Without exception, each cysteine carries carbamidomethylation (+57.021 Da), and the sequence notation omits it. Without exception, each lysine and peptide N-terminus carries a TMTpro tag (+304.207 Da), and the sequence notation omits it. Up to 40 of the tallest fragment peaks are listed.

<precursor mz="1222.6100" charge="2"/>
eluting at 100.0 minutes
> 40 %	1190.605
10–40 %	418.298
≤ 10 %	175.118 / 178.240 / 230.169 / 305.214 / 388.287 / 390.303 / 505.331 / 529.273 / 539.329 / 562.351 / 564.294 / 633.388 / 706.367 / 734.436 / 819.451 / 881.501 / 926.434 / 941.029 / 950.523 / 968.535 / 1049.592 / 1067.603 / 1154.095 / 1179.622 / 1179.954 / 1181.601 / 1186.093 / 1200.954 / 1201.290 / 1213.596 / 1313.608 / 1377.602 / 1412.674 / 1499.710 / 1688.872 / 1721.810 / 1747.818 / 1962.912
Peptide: ISGATFSVGSGSVYAYGVM(ox)DR
P(correct): 0.99
Modifications: oxidation on M19
Molecular formula: C101[13C]7H167N25[15N]2O35S
Theoretical neutral mass: 2443.2014 Da
Matched intensity: 73%
Bond coverage: 10 of 20
Taxon: Homo sapiens
Precursor neutral mass: 2443.205 Da
Identified fragments:
- p-64^2, 1190.61
- b1, 418.30
- whole tag, 305.21
- y13-64, 1313.61
- y20-64, 1962.91
- y1, 175.12
- b5, 734.44
- y15-64, 1499.71
- b8, 1067.60
- a1, 390.30
- b7, 968.54
- y13, 1377.60
- b8-18, 1049.59
- b4, 633.39
- b2, 505.33
- y14-64, 1412.67
- p-18^2, 1213.60
- b6, 881.50
- y17-64, 1747.82
- y8-64, 926.43
- b15, 1688.87
- b3, 562.35
- b7-18, 950.52
- y5-64, 529.27

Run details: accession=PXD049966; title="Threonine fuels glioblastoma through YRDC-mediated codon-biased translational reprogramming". Organism: Homo sapiens. The sample: strain: GSC456; material: glioblastoma stem cells; health: glioblastoma; fraction: 04. Protease used: trypsin. These are HCD spectra acquired on Orbitrap Fusion Lumos.